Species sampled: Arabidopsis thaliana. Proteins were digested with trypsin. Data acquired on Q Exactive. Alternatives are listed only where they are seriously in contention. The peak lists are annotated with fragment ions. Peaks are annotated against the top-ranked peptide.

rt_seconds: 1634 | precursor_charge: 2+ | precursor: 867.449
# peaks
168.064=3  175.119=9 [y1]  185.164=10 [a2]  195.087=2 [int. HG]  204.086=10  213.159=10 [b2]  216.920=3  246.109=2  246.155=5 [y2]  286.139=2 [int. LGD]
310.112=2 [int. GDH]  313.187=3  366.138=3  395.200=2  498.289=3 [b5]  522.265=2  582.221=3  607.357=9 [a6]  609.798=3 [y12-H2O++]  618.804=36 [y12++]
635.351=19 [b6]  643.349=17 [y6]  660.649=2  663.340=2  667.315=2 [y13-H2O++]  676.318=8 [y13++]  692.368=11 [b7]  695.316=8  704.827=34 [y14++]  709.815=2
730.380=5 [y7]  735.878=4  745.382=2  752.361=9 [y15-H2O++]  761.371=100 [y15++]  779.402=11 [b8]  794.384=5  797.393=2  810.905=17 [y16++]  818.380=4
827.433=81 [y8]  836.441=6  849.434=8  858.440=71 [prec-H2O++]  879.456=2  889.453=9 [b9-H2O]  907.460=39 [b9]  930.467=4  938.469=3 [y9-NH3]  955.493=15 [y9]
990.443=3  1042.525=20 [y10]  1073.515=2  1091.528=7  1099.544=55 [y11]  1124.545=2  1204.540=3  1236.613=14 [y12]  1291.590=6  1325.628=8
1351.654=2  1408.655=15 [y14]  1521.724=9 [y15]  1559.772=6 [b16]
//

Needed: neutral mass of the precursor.
1732.883 Da, calculated as (m/z − 1.00728) × 2.

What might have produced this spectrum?
LVLGDHGSQPSPSNVAR
Assignment confidence: secure

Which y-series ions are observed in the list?
y1, y2, y6, y7, y8, y9, y10, y11, y12, y13, y14, y15 and y16.

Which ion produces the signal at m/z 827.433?
The signal at m/z 827.433 corresponds to y8, namely the last 8 residues (PSPSNVAR), charge 1+.